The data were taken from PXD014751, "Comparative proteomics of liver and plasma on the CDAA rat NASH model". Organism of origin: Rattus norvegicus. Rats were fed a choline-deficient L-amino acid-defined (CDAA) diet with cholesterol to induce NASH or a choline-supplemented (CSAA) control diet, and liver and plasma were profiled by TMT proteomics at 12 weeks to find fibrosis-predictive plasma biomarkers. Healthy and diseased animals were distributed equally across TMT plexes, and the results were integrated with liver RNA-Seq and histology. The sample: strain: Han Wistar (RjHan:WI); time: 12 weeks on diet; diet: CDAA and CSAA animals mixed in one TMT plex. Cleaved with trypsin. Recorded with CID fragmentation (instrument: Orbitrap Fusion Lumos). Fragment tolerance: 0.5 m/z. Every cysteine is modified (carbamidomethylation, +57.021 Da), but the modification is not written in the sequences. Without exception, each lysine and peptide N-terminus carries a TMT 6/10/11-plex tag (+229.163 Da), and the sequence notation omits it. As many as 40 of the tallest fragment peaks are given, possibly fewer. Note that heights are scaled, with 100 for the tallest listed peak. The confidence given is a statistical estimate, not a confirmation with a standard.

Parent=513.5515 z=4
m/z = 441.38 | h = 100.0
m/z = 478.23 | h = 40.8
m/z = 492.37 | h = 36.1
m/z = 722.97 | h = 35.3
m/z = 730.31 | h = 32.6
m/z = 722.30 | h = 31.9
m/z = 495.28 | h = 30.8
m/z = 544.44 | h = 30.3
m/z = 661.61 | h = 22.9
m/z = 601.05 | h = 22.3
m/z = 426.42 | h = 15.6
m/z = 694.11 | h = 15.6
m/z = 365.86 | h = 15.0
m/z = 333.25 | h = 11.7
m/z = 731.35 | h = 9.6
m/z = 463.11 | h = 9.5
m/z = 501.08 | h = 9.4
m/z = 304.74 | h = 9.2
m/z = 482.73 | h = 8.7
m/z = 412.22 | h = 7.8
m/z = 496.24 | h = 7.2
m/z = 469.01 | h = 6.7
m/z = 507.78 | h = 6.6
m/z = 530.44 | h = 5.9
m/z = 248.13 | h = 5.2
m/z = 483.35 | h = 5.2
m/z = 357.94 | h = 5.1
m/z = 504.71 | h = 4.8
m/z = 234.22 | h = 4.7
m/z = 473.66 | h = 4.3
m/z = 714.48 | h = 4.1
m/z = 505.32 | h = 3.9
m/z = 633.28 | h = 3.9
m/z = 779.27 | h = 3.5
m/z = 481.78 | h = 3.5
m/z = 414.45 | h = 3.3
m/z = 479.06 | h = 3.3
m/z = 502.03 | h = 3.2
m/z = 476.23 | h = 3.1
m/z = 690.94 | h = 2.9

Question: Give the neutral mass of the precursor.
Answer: Computed: 2050.177 Da. Method: (m/z − 1.00728) × 4.

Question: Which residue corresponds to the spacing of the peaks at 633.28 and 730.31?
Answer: Gap 97.03: proline (P), residue mass 97.05.

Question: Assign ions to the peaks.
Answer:
463.11,y5+
633.28,y7+
730.31,y8+
365.86,y8++
544.44,y9++
601.05,y10++
694.11,y11++
722.30,y12++
495.28,b2+
248.13,b2++
304.74,b3++
333.25,b4++
426.42,b5++
482.73,b6++
661.61,b7++
441.38,b7+++
478.23,b2-NH3+
479.06,b2-NH3+ isotope
496.24,b2+ isotope
731.35,y8+ isotope

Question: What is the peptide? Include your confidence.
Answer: QHLGWIKPGLGSGSR (very high)

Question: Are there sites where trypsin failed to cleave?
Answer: None present.

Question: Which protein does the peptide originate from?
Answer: Microsomal glutathione S-transferase 3 (Mgst3, D4ADS4), residues 204 to 218; number of other genes with the same peptide: 1.

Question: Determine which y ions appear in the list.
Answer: y5, y7, y8, y9, y10, y11 and y12.